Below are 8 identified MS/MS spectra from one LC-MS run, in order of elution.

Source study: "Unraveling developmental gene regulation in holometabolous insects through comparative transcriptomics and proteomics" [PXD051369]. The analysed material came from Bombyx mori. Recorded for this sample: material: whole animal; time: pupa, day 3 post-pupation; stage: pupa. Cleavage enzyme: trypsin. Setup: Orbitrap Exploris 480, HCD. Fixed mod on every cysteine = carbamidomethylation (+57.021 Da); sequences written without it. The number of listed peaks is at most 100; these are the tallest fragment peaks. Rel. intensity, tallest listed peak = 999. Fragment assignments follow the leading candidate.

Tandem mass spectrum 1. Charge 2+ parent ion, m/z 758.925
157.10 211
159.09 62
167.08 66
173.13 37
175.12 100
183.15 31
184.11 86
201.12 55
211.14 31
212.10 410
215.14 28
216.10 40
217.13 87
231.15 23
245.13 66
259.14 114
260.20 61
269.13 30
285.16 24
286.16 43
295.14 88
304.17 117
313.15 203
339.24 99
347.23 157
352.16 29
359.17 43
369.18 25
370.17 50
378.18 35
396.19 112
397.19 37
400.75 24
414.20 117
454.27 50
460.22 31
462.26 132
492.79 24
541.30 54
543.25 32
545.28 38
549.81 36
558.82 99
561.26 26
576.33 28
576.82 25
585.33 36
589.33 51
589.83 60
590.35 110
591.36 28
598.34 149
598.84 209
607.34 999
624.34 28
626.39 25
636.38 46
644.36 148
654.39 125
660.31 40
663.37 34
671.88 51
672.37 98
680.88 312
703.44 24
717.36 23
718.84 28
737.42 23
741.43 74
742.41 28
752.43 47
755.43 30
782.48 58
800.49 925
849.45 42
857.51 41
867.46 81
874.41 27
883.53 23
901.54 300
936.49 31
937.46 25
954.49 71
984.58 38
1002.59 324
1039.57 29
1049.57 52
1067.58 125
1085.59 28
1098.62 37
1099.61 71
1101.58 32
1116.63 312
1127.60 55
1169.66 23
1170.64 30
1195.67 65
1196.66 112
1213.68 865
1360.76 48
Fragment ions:
m/z 157.10: b2+
m/z 173.13: internal-SI-CO
m/z 183.15: internal-PL-CO
m/z 184.11: internal-PN-CO
m/z 201.12: internal-SI
m/z 211.14: internal-PL
m/z 212.10: internal-PN
m/z 216.10: internal-NT
m/z 217.13: internal-FP-CO
m/z 245.13: internal-FP
m/z 260.20: y2+
m/z 286.16: b3-H2O+
m/z 295.14: internal-PNT-H2O
m/z 304.17: b3+
m/z 313.15: internal-PNT
m/z 339.24: internal-PLK
m/z 347.23: y3+
m/z 359.17: internal-FPN
m/z 400.75: y7++
m/z 414.20: internal-PNTT
m/z 454.27: internal-PLKD
m/z 460.22: internal-FPNT
m/z 462.26: y4+
m/z 492.79: y9-H2O++
m/z 541.30: internal-PLKDS
m/z 549.81: y10-H2O++
m/z 558.82: y10++
m/z 590.35: y5+
m/z 598.34: y11-H2O++
m/z 598.84: y11-NH3++
m/z 607.34: y11++
m/z 624.34: internal-PNTTPL
m/z 654.39: internal-PLKDSI
m/z 671.88: y12-H2O++
m/z 680.88: y12++
m/z 703.44: y6+
m/z 717.36: b7+
m/z 782.48: y7-H2O+
m/z 800.49: y7+
m/z 883.53: y8-H2O+
m/z 901.54: y8+
m/z 984.58: y9-H2O+
m/z 1002.59: y9+
m/z 1098.62: y10-H2O+
m/z 1099.61: y10-NH3+
m/z 1116.63: y10+
m/z 1195.67: y11-H2O+
m/z 1196.66: y11-NH3+
m/z 1213.68: y11+
m/z 1360.76: y12+
Candidate: GVFPNTTPLKDSIK
Probability: 0.99
Explained intensity: 76%; Measured neutral mass: 1515.835 Da

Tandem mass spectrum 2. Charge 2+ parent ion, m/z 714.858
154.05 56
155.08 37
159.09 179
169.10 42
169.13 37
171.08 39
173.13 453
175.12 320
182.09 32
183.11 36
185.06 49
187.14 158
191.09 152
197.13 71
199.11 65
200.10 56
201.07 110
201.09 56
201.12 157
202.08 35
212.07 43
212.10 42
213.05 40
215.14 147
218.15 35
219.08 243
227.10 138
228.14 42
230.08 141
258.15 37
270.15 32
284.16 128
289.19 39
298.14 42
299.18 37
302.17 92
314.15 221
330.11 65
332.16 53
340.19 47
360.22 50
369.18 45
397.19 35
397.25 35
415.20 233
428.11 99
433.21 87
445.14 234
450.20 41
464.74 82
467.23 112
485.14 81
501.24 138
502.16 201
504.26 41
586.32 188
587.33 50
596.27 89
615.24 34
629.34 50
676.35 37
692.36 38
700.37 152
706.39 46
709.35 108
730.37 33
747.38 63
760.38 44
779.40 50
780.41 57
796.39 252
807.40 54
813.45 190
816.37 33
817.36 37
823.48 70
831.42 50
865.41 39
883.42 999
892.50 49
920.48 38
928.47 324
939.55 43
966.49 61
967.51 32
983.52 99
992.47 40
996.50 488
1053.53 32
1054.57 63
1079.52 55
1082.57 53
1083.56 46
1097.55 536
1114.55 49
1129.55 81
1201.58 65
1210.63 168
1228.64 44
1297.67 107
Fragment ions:
m/z 173.13: internal-SL-CO
m/z 175.12: y1+
m/z 183.11: internal-SL-H2O
m/z 187.14: internal-LT-CO
m/z 191.09: a2+
m/z 197.13: internal-LT-H2O
m/z 201.07: b2-H2O+
m/z 201.12: internal-SL
m/z 215.14: internal-LT
m/z 219.08: b2+
m/z 284.16: internal-SLT-H2O
m/z 302.17: internal-SLT
m/z 314.15: b3-H2O+
m/z 332.16: b3+
m/z 415.20: b4-H2O+
m/z 433.21: b4+
m/z 450.20: y3-NH3+
m/z 467.23: y3+
m/z 596.27: y4+
m/z 709.35: y5+
m/z 796.39: y6+
m/z 865.41: y7-H2O+
m/z 883.42: y7+
m/z 996.50: y8+
m/z 1097.55: y9+
m/z 1210.63: y10+
m/z 1297.67: y11+
Candidate: MSLTISSLEYER
Probability: 0.99
Explained intensity: 53%; Protein's organism: Bombyx mori; Measured neutral mass: 1427.701 Da
Likely interfering peptide: RPYSPFQDASNMAEMAVAR, charge 3, m/z 714.34; its peaks: b4+ 504.26, y6+ 676.35, y7+ 747.38, y9+ 992.47

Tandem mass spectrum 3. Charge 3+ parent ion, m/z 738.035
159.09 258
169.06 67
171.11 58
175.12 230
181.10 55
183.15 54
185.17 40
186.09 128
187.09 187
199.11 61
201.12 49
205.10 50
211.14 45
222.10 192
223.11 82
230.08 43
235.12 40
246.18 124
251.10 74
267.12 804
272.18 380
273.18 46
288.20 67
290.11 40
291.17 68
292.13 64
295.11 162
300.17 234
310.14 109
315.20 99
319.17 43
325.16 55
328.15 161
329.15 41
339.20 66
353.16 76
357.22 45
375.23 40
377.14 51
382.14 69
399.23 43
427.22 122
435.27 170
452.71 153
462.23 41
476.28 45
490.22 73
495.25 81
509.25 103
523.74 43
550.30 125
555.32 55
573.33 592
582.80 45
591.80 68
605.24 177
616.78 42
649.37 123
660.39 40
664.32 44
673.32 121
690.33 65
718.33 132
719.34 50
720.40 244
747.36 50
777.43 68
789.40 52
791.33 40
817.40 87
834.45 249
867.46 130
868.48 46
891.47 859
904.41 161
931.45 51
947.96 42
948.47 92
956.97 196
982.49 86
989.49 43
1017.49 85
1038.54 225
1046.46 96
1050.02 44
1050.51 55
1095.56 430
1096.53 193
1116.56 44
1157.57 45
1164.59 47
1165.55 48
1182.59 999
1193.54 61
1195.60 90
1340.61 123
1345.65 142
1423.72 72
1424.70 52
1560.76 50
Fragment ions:
m/z 159.09: imm(W)
m/z 272.18: a2+
m/z 300.17: b2+
m/z 329.15: internal-VND
m/z 353.16: internal-SAGH
m/z 377.14: internal-NDF
m/z 427.22: internal-PSEI
m/z 452.71: b8++
m/z 509.25: b9++
m/z 573.33: y5+
m/z 673.32: b12++
m/z 720.40: y6+
m/z 867.46: y7+
m/z 904.41: b8+
m/z 947.96: y17-H2O++
m/z 956.97: y17++
m/z 982.49: y8+
m/z 1017.49: b9+
m/z 1050.02: y18++
m/z 1096.53: y9+
m/z 1116.56: b10+
m/z 1195.60: y10+
m/z 1423.72: y12+
m/z 1560.76: y13+
Candidate: LWSAGHHDIVNDFFPSEIK
Probability: 0.99
Explained intensity: 29%; Measured neutral mass: 2211.083 Da
Likely interfering peptide: MYSGFGGQVDFIR, charge 2, m/z 738.85; its peaks: y1+ 175.12, y2+ 288.20, b2+ 295.11, b3+ 382.14, y3+ 435.27, y4+ 550.30, y5+ 649.37, y6+ 777.43, y7+ 834.45, y8+ 891.47, y9+ 1038.54, y10+ 1095.56, y11+ 1182.59, y12+ 1345.65

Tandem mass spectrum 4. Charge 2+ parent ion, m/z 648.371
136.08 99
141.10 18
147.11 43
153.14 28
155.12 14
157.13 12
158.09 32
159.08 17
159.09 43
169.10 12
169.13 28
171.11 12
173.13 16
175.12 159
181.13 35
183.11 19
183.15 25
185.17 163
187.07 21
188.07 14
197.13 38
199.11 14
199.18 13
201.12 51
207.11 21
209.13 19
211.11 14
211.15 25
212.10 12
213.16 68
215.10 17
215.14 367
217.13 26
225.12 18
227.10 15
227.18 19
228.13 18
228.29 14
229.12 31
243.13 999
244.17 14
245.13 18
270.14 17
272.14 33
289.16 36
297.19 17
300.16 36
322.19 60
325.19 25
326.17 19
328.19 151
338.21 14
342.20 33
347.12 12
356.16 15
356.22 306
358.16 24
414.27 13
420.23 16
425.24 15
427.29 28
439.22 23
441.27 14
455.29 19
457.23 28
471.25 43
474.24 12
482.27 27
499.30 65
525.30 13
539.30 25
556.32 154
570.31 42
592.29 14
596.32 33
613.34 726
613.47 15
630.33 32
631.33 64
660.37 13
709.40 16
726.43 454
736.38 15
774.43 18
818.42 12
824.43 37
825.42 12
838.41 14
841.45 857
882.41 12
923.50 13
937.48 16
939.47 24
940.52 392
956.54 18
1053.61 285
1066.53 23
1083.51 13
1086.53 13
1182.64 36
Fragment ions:
m/z 158.09: y1-NH3+
m/z 171.11: internal-IG
m/z 175.12: y1+
m/z 183.15: internal-PI-CO
m/z 185.17: internal-LV-CO
m/z 211.15: internal-PI
m/z 212.10: internal-GGP
m/z 213.16: internal-LV
m/z 215.14: a2+
m/z 225.12: b2-H2O+
m/z 228.13: internal-IN
m/z 243.13: b2+
m/z 272.14: y2-NH3+
m/z 289.16: y2+
m/z 325.19: internal-PIN
m/z 328.19: internal-LVD
m/z 338.21: b3-H2O+
m/z 342.20: internal-ELV
m/z 356.22: b3+
m/z 427.29: a4+
m/z 441.27: internal-LVDI
m/z 455.29: b4+
m/z 457.23: internal-ELVD
m/z 482.27: y4-NH3+
m/z 499.30: y4+
m/z 539.30: y5-NH3+
m/z 556.32: y5+
m/z 570.31: b5+
m/z 596.32: y6-NH3+
m/z 613.34: y6+
m/z 709.40: y7-NH3+
m/z 726.43: y7+
m/z 824.43: y8-NH3+
m/z 841.45: y8+
m/z 923.50: y9-NH3+
m/z 940.52: y9+
m/z 1053.61: y10+
m/z 1182.64: y11+
Candidate: LELVDIGGPINR
Probability: 0.99
Explained intensity: 80%; Protein's organism: Bombyx mori; Measured neutral mass: 1294.727 Da

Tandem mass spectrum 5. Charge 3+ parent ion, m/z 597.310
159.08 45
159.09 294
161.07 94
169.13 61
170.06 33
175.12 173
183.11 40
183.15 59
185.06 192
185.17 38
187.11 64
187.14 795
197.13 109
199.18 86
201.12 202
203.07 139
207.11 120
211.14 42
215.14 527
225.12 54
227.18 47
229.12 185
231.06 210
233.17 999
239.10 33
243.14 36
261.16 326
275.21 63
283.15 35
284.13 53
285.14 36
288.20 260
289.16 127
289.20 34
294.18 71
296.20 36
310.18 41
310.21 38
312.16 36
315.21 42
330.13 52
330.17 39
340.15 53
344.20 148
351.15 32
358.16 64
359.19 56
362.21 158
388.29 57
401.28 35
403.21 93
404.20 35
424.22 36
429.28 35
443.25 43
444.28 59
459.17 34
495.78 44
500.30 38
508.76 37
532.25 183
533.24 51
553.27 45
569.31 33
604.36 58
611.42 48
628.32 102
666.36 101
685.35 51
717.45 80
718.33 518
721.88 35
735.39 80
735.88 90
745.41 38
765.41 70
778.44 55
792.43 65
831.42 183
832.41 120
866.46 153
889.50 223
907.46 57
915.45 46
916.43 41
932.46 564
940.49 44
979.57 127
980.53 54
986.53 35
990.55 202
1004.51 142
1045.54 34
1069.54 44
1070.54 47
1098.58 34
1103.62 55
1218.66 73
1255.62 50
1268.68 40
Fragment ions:
m/z 203.07: a2+
m/z 231.06: b2+
m/z 275.21: y2+
m/z 330.13: b3+
m/z 388.29: y3+
m/z 459.17: b4+
m/z 495.78: y9++
m/z 604.36: y5+
m/z 717.45: y6+
m/z 721.88: y13-H2O++
m/z 889.50: y8+
m/z 990.55: y9+
m/z 1103.62: y10+
m/z 1218.66: y11+
Candidate: DDVELDLTGDLTDLKK
Probability: 0.90
Explained intensity: 12%; Measured neutral mass: 1788.908 Da
Likely interfering peptide: FITLWENNR, charge 2, m/z 596.81; its peaks: y1+ 175.12, b2+ 261.16, y2+ 289.16, b3+ 362.21, y3+ 403.21, y4+ 532.25, y5+ 718.33, y6+ 831.42, y7+ 932.46, y8+ 1045.54

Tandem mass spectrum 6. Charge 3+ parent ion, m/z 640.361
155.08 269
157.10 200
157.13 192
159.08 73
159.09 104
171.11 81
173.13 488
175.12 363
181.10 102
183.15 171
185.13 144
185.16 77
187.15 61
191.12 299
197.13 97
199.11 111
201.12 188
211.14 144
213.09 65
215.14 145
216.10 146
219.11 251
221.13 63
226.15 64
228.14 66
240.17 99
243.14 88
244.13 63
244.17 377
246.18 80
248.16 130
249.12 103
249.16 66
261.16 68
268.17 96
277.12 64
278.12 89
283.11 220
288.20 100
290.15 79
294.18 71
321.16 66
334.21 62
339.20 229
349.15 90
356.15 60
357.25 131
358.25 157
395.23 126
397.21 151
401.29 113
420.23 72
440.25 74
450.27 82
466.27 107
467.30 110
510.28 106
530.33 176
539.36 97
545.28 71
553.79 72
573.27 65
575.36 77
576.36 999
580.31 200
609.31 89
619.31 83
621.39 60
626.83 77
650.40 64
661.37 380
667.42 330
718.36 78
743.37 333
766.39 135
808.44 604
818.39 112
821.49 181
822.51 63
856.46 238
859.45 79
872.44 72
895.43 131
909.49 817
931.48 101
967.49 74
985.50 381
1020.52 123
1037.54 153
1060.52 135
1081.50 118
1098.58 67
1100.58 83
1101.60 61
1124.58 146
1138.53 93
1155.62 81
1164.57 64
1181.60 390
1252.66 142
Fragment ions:
m/z 173.13: a2+
m/z 201.12: b2+
m/z 248.16: y2+
m/z 268.17: internal-PGI
m/z 334.21: b6++
m/z 339.20: internal-PLQ
m/z 349.15: internal-YNA
m/z 395.23: y3+
m/z 397.21: internal-PGIE
m/z 466.27: y4+
m/z 467.30: internal-KPLQ
m/z 539.36: b5+
m/z 580.31: y5+
m/z 626.83: y11++
m/z 650.40: b6-NH3+
m/z 661.37: b12-H2O++
m/z 667.42: b6+
m/z 743.37: y6+
m/z 821.49: b8+
m/z 856.46: y7+
m/z 967.49: y8-H2O+
m/z 985.50: y8+
m/z 1098.58: y9+
m/z 1155.62: y10+
m/z 1252.66: y11+
Candidate: SLKPLQPGIELYNAFTK
Probability: 0.99
Explained intensity: 29%; Measured neutral mass: 1918.061 Da

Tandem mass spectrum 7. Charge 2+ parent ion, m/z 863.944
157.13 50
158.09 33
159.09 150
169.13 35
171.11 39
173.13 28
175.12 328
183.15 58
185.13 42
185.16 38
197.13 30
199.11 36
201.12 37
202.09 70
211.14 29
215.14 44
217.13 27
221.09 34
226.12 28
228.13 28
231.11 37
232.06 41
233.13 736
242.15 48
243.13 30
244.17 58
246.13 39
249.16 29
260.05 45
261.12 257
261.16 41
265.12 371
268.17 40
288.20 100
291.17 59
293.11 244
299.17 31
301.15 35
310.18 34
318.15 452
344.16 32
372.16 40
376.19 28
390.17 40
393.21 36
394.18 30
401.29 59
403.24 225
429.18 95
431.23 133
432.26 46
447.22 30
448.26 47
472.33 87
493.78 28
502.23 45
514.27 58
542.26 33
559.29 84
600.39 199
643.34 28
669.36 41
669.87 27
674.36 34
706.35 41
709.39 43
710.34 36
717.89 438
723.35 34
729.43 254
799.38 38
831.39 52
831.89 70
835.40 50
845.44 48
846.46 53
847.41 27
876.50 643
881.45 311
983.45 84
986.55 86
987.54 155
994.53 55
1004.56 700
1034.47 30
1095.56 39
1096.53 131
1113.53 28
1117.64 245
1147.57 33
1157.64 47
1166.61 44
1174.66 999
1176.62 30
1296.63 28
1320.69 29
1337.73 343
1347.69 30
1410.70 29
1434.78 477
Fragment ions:
m/z 157.13: internal-AL-CO
m/z 158.09: y1-NH3+
m/z 171.11: internal-GL
m/z 175.12: y1+
m/z 185.13: internal-AL
m/z 221.09: internal-YG
m/z 233.13: internal-PY-CO
m/z 242.15: internal-LQ
m/z 261.12: internal-PY
m/z 265.12: a2+
m/z 288.20: y2+
m/z 293.11: b2+
m/z 299.17: internal-GLQ
m/z 318.15: internal-PYG
m/z 372.16: b3-H2O+
m/z 390.17: b3+
m/z 401.29: y3+
m/z 431.23: internal-PYGL
m/z 472.33: y4+
m/z 493.78: y8-H2O++
m/z 559.29: internal-PYGLQ
m/z 600.39: y5+
m/z 709.39: y12-NH3++
m/z 717.89: y12++
m/z 723.35: b6+
m/z 729.43: y6+
m/z 876.50: y7+
m/z 986.55: y8-H2O+
m/z 987.54: y8-NH3+
m/z 1004.56: y8+
m/z 1117.64: y9+
m/z 1157.64: y10-NH3+
m/z 1174.66: y10+
m/z 1320.69: y11-NH3+
m/z 1337.73: y11+
m/z 1434.78: y12+
Candidate: YEPYGLQFEQALIR
Probability: 0.99
Explained intensity: 71%; Protein's organism: Bombyx mori; Measured neutral mass: 1725.873 Da

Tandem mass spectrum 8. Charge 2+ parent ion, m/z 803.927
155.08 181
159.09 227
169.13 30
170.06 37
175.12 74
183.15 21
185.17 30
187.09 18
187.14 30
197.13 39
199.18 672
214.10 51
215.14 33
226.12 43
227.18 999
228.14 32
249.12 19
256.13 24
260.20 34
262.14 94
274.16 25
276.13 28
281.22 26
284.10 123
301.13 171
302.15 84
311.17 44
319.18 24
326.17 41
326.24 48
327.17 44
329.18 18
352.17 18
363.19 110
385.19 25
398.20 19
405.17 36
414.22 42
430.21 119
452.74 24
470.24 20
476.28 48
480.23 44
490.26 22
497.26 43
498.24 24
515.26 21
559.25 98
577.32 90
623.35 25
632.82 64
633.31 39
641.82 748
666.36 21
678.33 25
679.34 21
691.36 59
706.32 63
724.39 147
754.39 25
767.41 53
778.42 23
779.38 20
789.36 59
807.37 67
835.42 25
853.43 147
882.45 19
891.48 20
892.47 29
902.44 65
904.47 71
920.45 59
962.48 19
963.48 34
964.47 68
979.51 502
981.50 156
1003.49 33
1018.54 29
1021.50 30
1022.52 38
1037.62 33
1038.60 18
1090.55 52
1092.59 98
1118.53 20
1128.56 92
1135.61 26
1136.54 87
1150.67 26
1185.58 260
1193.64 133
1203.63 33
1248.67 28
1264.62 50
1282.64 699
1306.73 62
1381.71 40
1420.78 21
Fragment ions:
m/z 159.09: imm(W)
m/z 175.12: y1+
m/z 284.10: b2-NH3+
m/z 301.13: b2+
m/z 414.22: b3+
m/z 490.26: y8++
m/z 497.26: b4-H2O+
m/z 515.26: b4+
m/z 623.35: y5+
m/z 754.39: y6+
m/z 882.45: y7+
m/z 962.48: y8-NH3+
m/z 979.51: y8+
m/z 1092.59: y9+
m/z 1193.64: y10+
m/z 1306.73: y11+
m/z 1420.78: y12+
Candidate: WNLTLPQMATLYR
Probability: 0.99
Explained intensity: 19%; Protein's organism: Bombyx mori; Measured neutral mass: 1605.839 Da